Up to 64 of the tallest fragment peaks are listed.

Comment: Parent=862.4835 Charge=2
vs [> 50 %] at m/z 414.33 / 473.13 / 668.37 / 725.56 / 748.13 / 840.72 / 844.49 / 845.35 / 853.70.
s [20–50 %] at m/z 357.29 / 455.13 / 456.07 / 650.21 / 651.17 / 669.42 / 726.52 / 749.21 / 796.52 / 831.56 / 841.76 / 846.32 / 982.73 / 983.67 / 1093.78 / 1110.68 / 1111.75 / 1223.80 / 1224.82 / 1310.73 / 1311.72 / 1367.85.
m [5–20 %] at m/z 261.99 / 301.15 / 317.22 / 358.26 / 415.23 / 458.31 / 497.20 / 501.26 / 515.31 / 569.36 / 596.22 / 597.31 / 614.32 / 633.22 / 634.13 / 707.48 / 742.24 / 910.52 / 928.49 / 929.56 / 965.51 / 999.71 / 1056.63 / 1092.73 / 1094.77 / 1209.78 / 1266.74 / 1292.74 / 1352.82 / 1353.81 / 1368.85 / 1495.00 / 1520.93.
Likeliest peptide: TQAAELQE[Carbamidomethyl]KPLTPLK (likely)
Measured neutral mass: 1722.952 Da
Matched peaks:
b3: 301.15
y3: 357.29
y4: 458.31
b5: 501.26
b6-H2O: 596.22
b6: 614.32
y6: 668.37
y6 13C: 669.42
y13(2+): 748.13
y7: 796.52
precursor-H2O(2+): 853.70
b8-H2O: 910.52
b8: 928.49
b8 13C: 929.56
y8-NH3: 965.51
y8: 982.73
y8 13C: 983.67
b9: 1056.63
y9-H2O: 1092.73
y9: 1110.68
y9 13C: 1111.75
y10: 1223.80
y10 13C: 1224.82
b11: 1266.74
y11: 1352.82
y11 13C: 1353.81
b12: 1367.85
b12 13C: 1368.85
y13: 1495.00

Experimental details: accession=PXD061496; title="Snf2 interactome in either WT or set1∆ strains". The biological material was derived from Saccharomyces cerevisiae. Conditions of this sample: material: Snf2-GFP affinity purification; extract: GFP nanobody pull-down, in-gel trypsin digest. Proteolytic enzyme: trypsin. MS instrument: Orbitrap Fusion. Expect fragment mass errors of up to 0.5 m/z.